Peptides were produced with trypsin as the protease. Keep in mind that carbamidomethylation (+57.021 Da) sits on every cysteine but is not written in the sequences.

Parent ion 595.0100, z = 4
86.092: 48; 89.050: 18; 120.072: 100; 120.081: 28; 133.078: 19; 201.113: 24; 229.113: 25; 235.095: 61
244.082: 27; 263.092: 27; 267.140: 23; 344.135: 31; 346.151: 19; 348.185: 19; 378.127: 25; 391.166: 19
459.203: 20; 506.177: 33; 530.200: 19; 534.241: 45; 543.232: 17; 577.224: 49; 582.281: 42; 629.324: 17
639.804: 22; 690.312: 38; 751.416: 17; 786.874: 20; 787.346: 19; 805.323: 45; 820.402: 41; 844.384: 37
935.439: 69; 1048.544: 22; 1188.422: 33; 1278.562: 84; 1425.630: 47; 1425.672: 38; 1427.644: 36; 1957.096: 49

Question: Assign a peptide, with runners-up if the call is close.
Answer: DFQDALDFFDDLDASKGENSK
Conf.: high

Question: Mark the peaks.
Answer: y3 (348.185) | y8 (820.402) | y9 (935.439) | y10 (1048.544) | y11++ (582.281) | y12 (1278.562) | y12++ (639.804) | y13 (1425.630) | y14++ (786.874) | y15++ (844.384) | b3 (391.166) | b5 (577.224) | b6 (690.312) | b7 (805.323) | int(FDD) (378.127) | imm(F) (120.081)

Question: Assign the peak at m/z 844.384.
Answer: m/z 844.384 is identified as y15++, representing the last 15 residues (DFFDDLDASKGENSK), charge 2+.

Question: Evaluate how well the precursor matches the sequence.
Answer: We calculate m/z 595.0171, so the error is -12.0 ppm.

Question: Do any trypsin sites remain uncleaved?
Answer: 1 (after K16).

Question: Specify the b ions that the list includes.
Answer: b3, b5, b6 and b7.